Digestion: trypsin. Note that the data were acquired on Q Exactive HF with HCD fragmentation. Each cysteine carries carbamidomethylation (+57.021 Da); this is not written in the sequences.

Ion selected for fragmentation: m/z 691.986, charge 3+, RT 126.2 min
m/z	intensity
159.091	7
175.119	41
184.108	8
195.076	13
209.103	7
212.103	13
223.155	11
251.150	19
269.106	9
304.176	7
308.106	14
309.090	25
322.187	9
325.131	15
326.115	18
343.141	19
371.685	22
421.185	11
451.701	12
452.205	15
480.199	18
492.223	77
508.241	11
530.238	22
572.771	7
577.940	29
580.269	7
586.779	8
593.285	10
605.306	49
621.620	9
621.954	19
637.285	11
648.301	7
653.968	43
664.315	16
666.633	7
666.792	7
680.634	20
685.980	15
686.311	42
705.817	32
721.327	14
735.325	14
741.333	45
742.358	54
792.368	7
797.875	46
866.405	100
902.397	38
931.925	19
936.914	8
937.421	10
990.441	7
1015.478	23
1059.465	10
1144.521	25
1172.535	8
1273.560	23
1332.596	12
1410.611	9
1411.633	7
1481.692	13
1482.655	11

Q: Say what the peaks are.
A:
175.119,y1
184.108,a2
195.076,b2-NH3
209.103,int(AH)
212.103,b2
223.155,int(HL-CO)
251.150,int(HL)
269.106,int(MH)
322.187,int(HLA)
325.131,b3-H2O
326.115,b3-NH3
343.141,b3
371.685,y6(2+)
421.185,y3
451.701,y7(2+)
452.205,a4
480.199,b4
492.223,y4
508.241,y8(2+)
530.238,b9(2+)
577.940,y14(3+)
586.779,b10(2+)
593.285,b5
605.306,y5
621.620,y15(3+)
621.954,y15(3+) M+1
637.285,y10(2+)
653.968,y16(3+)
664.315,b6
666.792,b11(2+)
685.980,precursor-H2O(3+)
686.311,precursor-NH3(3+)
705.817,y11(2+)
735.325,b12(2+)
741.333,y12(2+)
742.358,y6
797.875,y13(2+)
866.405,y14(2+)
902.397,y7
931.925,y15(2+)
1015.478,y8
1059.465,b9
1144.521,y9
1273.560,y10
1410.611,y11

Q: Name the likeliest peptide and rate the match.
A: NPMHLAHEELCHIAMDR
ID confidence: confident, 99%
Alternatives: nothing close